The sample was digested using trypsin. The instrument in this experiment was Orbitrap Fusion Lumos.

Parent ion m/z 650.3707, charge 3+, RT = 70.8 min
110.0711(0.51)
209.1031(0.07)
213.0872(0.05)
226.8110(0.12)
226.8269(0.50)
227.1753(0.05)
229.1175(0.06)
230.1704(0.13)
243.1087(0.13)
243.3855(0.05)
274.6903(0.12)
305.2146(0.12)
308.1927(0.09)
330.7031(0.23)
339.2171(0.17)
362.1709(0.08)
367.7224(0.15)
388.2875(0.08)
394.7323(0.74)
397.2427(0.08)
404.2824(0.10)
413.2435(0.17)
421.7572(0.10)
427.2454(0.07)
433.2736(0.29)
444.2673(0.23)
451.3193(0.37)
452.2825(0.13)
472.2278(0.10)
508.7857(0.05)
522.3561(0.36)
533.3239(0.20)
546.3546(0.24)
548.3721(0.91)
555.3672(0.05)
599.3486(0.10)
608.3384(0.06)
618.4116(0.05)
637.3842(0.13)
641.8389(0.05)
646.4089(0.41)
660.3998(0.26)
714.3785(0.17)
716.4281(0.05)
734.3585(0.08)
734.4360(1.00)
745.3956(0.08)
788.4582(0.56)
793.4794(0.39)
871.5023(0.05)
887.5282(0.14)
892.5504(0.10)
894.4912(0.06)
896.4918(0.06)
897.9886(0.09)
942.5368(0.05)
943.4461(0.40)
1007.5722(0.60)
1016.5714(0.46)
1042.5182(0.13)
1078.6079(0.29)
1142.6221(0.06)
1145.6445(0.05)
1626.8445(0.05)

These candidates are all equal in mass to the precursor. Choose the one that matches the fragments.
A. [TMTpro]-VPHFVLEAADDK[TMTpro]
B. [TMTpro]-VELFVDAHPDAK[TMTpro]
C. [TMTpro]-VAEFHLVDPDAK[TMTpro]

Answer: B

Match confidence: almost certain, 99%
Peak labels:
y1	451.3193
y2	522.3561
y3	637.3842
y4	734.4360
y4(2+)	367.7224
y5	871.5023
y6	942.5368
b1	404.2824
b2	533.3239
b3	646.4089
b4	793.4794
b5	892.5504
b6	1007.5722
b7	1078.6079
b8(2+)	608.3384
b10(2+)	714.3785
y4-18	716.4281
y5-18(2+)	427.2454
a3	618.4116
int. FVD	362.1709
immonium H	110.0711
cleaved tag	305.2146